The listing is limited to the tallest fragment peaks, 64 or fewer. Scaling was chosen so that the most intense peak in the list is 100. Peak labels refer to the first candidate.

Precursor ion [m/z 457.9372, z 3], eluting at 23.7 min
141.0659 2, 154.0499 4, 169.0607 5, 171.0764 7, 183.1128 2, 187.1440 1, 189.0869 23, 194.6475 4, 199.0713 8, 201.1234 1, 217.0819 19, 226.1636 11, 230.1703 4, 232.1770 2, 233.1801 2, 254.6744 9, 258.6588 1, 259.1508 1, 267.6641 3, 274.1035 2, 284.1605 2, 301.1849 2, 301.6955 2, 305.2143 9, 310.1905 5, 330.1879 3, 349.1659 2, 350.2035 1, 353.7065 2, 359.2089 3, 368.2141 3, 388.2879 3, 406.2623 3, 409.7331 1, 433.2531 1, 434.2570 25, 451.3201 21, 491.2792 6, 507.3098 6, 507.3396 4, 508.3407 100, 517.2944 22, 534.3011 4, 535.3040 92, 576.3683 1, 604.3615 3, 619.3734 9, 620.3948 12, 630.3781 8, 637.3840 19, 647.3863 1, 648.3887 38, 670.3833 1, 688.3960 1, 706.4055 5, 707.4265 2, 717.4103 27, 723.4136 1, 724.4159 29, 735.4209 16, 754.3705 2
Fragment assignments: 183.1128 is IS-H2O internal, 189.0869 is SE-CO internal, 199.0713 is SE-H2O internal, 201.1234 is IS internal, 217.0819 is SE internal, 226.1636 is y_1++, 254.6744 is y_2++, 274.1035 is SEG internal, 305.2143 is intact tag, 310.1905 is y_3-H2O++, 353.7065 is y_4-H2O++, 406.2623 is a_1, 434.2570 is b_1, 451.3201 is y_1, 507.3098 is a_2, 508.3407 is y_2, 517.2944 is b_2-H2O, 535.3040 is b_2, 619.3734 is y_3-H2O, 620.3948 is a_3, 630.3781 is b_3-H2O, 637.3840 is y_3, 648.3887 is b_3, 706.4055 is y_4-H2O, 707.4265 is a_4, 717.4103 is b_4-H2O, 724.4159 is y_4, 735.4209 is b_4
Sequences that fit:
- (+304.21)-ETISEGK(+304.21) (very high, 99%)
PTMs: a TMTpro tag on the N-terminus and a TMTpro tag on K7
Chemical formula: C47[13C]14H104N10[15N]4O20
Monoisotopic mass: 1370.7902 Da
Precursor mass error: -0.3 ppm
Bond coverage: 6 of 6
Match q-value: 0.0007
Protein match: Myelin-oligodendrocyte glycoprotein (Mog, Q61885)
Measured neutral mass: 1370.790 Da
Order not shown by the fragments: none

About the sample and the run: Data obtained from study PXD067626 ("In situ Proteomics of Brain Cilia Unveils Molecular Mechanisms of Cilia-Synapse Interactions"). The sample comes from Mus musculus. The sample: extract: streptavidin-enriched biotinylated proteins; fraction: fraction 4. Proteins were cut into peptides with trypsin. Fragmentation was done with HCD.